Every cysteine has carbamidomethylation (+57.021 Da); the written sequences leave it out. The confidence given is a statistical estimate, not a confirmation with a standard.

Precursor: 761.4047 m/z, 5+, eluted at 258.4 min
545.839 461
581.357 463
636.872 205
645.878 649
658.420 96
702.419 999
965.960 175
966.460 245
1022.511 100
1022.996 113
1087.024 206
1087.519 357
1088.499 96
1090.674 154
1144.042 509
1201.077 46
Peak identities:
| m/z | ion |
|---|---|
| 658.42 | y6 |
| 1090.67 | y10 |
| 545.84 | y10^2+ |
| 581.36 | y11^2+ +A |
| 645.88 | y12^2+ +E |
| 702.42 | y13^2+ +I |
| 965.96 | b16^2+ |
| 1022.51 | b17^2+ +L |
| 1087.02 | b18^2+ +E |
| 1144.04 | b19^2+ +N |
| 636.87 | y12-H2O^2+ |
| 966.46 | b16^2+ M+1 |
| 1087.52 | b18^2+ M+1 |
Peptide: LSMVFQHFNLWSHMTALENIIEAPVHVLGVNKK
Certainty: 90%
Mass error: +0.5 ppm; Matched intensity: 95%; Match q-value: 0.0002; From protein: Histidine lysine / arginine / ornithine ABC transporter-ATP binding subunit (hisP, Q88EI0); Organism: Pseudomonas putida

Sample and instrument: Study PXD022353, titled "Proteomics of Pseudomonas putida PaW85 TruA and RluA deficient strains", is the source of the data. The sample analysed here came from Pseudomonas putida KT2440. Experimental condition: strain: PaW85 (KT2440 isogenic); material: whole cells; genotype: wild type; medium: M9 glucose + casamino acids; time: mid-log phase. The protein sample was treated with trypsin for digestion. MS instrument: LTQ Orbitrap XL.